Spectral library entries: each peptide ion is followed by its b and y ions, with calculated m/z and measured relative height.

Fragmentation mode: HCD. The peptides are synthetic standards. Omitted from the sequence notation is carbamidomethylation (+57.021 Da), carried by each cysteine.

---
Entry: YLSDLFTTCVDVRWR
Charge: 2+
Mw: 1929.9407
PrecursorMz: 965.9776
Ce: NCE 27
moz: [175.119,277.155,361.198,479.214,517.299,592.298,596.798,616.368,670.332,726.874,731.395,739.366,784.388,827.904,1315.588,1339.658,1570.757]
ab: [14.0,9.0,8.0,8.0,4.0,9.0,6.0,92.0,8.0,100.0,7.0,4.0,5.0,6.0,21.0,5.0,6.0]
ann: ["y1","b2","y2","b4","y3","b5","y9^2+","y4","y10^2+","y11^2+","y5","b6","y12^2+","y13^2+","b11","y10","b13"]

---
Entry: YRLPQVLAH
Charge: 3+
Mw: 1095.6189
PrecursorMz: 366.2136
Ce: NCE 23
moz: [156.077,170.603,217.132,220.137,227.114,265.658,320.172,329.687,332.692,340.198,379.221,389.235,433.256,439.266,467.285,530.309,567.325,658.367,664.378,757.436]
ab: [56.0,2.0,3.0,5.0,32.0,9.0,25.0,38.0,13.0,60.0,4.0,2.0,100.0,73.0,11.0,5.0,7.0,47.0,1.0,5.0]
ann: ["y1","y3^2+","b3^2+","y4^2+","y2","b4^2+","b2","b5^2+","y6^2+","y3","b6^2+","y7^2+","b3","y4","y8^2+","b4","y5","b5","y6","b6"]

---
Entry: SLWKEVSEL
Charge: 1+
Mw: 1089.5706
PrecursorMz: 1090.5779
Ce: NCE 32
moz: [201.123,348.177,387.203,515.298,644.340,704.383,743.409,830.441,890.462,959.483]
ab: [8.0,3.0,37.0,19.0,100.0,31.0,63.0,16.0,13.0,10.0]
ann: ["b2","y3","b3","b4","b5","y6","b6","b7","y7","b8"]